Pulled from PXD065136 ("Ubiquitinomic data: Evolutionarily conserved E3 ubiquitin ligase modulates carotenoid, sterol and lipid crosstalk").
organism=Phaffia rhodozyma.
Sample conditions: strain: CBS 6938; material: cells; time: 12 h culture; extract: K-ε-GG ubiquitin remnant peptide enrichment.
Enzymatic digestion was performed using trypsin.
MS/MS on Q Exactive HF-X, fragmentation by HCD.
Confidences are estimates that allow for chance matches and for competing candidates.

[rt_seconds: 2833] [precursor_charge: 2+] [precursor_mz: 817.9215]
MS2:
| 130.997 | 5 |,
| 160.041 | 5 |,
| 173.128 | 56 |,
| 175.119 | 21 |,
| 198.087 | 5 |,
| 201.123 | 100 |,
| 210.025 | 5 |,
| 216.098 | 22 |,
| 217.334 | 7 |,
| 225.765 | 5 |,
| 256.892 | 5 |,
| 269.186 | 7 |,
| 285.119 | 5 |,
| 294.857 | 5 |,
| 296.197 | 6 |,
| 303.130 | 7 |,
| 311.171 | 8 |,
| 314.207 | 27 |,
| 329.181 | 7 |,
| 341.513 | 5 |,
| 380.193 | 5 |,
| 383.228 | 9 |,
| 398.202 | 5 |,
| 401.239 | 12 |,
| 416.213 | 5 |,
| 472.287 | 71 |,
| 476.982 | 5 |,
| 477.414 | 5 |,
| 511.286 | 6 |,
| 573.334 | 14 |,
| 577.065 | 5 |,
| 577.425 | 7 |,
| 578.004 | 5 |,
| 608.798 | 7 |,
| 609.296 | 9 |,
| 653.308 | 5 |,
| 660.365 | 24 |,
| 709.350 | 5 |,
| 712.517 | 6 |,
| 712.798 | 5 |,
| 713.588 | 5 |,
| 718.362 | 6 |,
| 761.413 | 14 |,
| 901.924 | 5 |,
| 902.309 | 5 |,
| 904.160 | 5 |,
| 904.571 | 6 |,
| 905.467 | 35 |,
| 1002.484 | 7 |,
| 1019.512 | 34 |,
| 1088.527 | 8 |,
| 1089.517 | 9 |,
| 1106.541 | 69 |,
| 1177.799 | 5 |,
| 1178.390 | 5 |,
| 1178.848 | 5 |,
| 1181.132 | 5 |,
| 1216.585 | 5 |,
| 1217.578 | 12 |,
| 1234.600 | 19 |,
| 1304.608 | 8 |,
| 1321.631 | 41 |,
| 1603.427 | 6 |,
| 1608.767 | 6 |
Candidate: SLLSQSNSGTSTPTVR (prob. 0.99)
Modifications: none | Calculated mass: 1633.8271 Da | Error: +0.8 ppm | Cleavages seen: 11 of 15 | Organism: Phaffia rhodozyma
Interpreted peaks: 173.13 a2+, 175.12 y1+, 198.09 int(SQ-H2O), 201.12 b2+, 216.10 int(SQ), 285.12 int(SQS-H2O), 296.20 b3-H2O+, 303.13 int(SQS), 311.17 int(LSQ-H2O), 314.21 b3+, 329.18 int(LSQ), 383.23 b4-H2O+, 401.24 b4+, 416.21 int(LSQS), 472.29 y4+, 511.29 b5-H2O+, 573.33 y5+, 608.80 y12-H2O++, 609.30 y12-NH3++, 660.37 y6+, 709.35 y14-NH3++, 761.41 y7+, 905.47 y9+, 1002.48 y10-NH3+, 1019.51 y10+, 1088.53 y11-H2O+, 1089.52 y11-NH3+, 1106.54 y11+, 1216.59 y12-H2O+, 1217.58 y12-NH3+, 1234.60 y12+, 1304.61 y13-NH3+, 1321.63 y13+